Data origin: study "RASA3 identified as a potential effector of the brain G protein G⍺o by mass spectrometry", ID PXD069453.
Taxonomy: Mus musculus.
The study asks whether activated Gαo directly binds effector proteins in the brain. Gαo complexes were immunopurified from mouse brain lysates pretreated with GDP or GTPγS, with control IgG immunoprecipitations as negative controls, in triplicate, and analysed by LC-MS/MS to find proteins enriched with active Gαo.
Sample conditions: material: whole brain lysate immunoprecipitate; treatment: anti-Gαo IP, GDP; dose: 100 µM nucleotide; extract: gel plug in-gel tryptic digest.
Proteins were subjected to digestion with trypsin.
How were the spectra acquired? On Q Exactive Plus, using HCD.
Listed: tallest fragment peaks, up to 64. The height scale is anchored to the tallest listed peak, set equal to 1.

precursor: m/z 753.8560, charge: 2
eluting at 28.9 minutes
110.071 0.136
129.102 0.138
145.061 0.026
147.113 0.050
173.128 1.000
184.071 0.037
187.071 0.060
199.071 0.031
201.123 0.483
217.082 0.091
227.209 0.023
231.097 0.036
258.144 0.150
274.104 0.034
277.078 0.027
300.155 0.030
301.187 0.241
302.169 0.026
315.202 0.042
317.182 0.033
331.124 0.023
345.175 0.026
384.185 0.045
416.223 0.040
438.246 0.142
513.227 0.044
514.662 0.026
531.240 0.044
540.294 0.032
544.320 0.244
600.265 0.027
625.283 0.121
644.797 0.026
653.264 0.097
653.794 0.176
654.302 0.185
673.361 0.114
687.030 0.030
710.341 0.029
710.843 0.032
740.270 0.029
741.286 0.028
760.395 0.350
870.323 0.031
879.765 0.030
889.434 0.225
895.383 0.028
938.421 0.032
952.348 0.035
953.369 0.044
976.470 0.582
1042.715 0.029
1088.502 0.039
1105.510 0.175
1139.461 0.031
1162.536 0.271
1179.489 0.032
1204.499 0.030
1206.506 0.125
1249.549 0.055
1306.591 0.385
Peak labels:
* 173.128 = a2
* 976.470 = y9
* 201.123 = b2
* 1306.591 = y13
* 760.395 = y7
* 1162.536 = y11
* 544.320 = y5
* 301.187 = y3
* 889.434 = y8
* 653.794 = y13++
* 1105.510 = y10
* 258.144 = b3
* 129.102 = y1-H2O
* 1206.506 = b12
* 625.283 = y12++
* 673.361 = y6
* 217.082 = internal-ES
* 187.071 = internal-GE
* 1249.549 = y12
* 147.113 = y1
* 384.185 = b5-H2O
* 531.240 = b6
* 513.227 = b6-H2O
* 274.104 = internal-SGE
* 317.182 = a4
* 710.843 = y14++ isotope
* 199.071 = internal-ES-H2O
* 710.341 = y14++
* 600.265 = b7-H2O
* 644.797 = y13-H2O++
* 145.061 = internal-GS
* 345.175 = b4
* 331.124 = internal-GSGE
Proposed peptide: SLGSGESESESRPGK
Reliability: 99%
Also possible: none close
PTMs: none; Formula: C59H99N19O27; Matched intensity: 80%; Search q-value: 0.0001; Organism: Mus musculus